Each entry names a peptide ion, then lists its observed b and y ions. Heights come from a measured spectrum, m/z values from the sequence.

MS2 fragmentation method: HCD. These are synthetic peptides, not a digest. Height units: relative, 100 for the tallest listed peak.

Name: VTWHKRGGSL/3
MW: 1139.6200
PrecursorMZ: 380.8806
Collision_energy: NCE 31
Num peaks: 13
110.071 18 imm(H)
132.102 7 y1
201.123 10 b2
219.134 3 y2
377.720 89 y7++
461.754 3 b8++
470.759 43 y8++
489.278 13 y5
505.270 6 b9++
521.283 100 y9++
617.373 45 y6
754.432 56 y7
940.511 2 y8

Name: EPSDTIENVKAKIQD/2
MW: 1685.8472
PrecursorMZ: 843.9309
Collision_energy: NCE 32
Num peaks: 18
134.045 13 y1
227.103 20 b2
262.103 87 y2
375.187 45 y3
503.282 49 y4
522.788 24 y9++
530.209 24 b5
574.320 73 y5
629.854 35 y11++
702.414 91 y6
713.383 16 b13++
777.412 15 b14++
779.410 45 y14++
801.483 18 y7
915.526 55 y8
1044.568 100 y9
1157.652 40 y10
1258.700 20 y11

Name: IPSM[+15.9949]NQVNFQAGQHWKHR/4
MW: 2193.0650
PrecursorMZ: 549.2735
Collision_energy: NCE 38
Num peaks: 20
175.119 100 y1
211.144 6 b2
312.178 76 y2
382.209 33 y5++
440.273 52 y3
445.212 7 b4
474.749 37 y7++
510.268 82 y8++
559.254 35 b5
626.352 94 y4
647.831 27 y10++
687.313 89 b6
704.853 27 y11++
763.411 47 y5
786.381 22 b7
891.470 8 y6
900.424 18 b8
948.491 42 y7
1019.528 42 y8
1147.587 7 y9

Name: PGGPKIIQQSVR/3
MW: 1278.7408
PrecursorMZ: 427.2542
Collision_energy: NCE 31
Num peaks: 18
155.081 14 b2
175.119 17 y1
212.103 10 b3
275.671 13 b6++
332.213 5 b7++
361.219 29 y3
422.256 5 y7++
437.251 30 b5
489.278 54 y4
534.830 12 y9++
550.335 18 b6
563.341 17 y10++
591.851 100 y11++
617.337 56 y5
663.419 5 b7
730.421 49 y6
791.477 5 b8
843.505 22 y7

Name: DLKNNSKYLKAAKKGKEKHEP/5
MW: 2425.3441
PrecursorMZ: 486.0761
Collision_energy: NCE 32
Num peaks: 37
116.071 100 y1
229.118 9 b2
245.113 1 y2
320.158 1 y5++
382.172 5 y3
384.556 1 y10+++
408.235 8 y11+++
412.717 4 y7++
425.907 4 b11+++
449.586 1 b12+++
450.933 5 y12+++
471.256 5 b4
476.764 5 y8++
482.248 5 b8++
488.628 3 y13+++
492.284 3 b13+++
534.982 5 b14+++
540.812 5 y9++
542.982 14 y14+++
576.330 12 y10++
585.299 5 b5
585.681 5 y15+++
602.838 8 b10++
611.849 21 y11++
614.691 8 y16+++
639.310 1 y5
639.702 3 b17+++
652.706 19 y17+++
672.331 3 b6
675.896 8 y12++
682.400 1 b18+++
690.720 4 y18+++
732.438 3 y13++
733.418 3 y19+++
800.426 3 b7
813.970 3 y14++
824.426 3 y7

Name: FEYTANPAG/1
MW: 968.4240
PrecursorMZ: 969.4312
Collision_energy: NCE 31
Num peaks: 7
244.129 100 y3
277.118 71 b2
358.172 27 y4
440.182 28 b3
541.229 9 b4
612.266 10 b5
726.309 8 b6

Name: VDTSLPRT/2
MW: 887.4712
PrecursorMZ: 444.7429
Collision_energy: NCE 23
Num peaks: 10
215.103 47 b2
243.655 3 y4++
287.171 2 y5++
316.150 9 b3
337.695 6 y6++
403.182 1 b4
486.303 55 y4
573.336 29 y5
674.383 100 y6
789.410 48 y7

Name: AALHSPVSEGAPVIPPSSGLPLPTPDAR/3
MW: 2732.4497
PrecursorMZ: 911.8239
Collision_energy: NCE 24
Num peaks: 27
246.156 5 y2
433.740 2 y8++
458.236 2 y4
475.241 1 b10++
480.257 2 b5
510.759 4 b11++
559.283 12 y5
608.820 11 b13++
654.351 1 y13++
656.336 7 y6
665.362 4 b14++
676.378 2 b7
702.878 100 y14++
713.888 1 b15++
759.420 3 y15++
857.480 4 y17++
866.473 16 y8
892.452 2 b9
934.499 2 b20++
949.474 1 b10
1020.511 20 b11
1036.579 2 y10
1216.632 9 b13
1307.695 4 y13
1329.716 31 b14
1331.714 5 y27++
1404.748 27 y14

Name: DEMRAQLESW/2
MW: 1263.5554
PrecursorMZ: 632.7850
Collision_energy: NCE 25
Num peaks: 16
205.097 51 y1
245.077 5 b2
292.129 79 y2
366.161 3 b6++
421.172 5 y3
422.703 4 b7++
487.224 7 b8++
530.740 6 b9++
532.218 5 b4
534.256 5 y4
603.255 4 b5
731.314 24 b6
844.398 34 b7
973.441 100 b8
1020.493 4 y8
1060.473 56 b9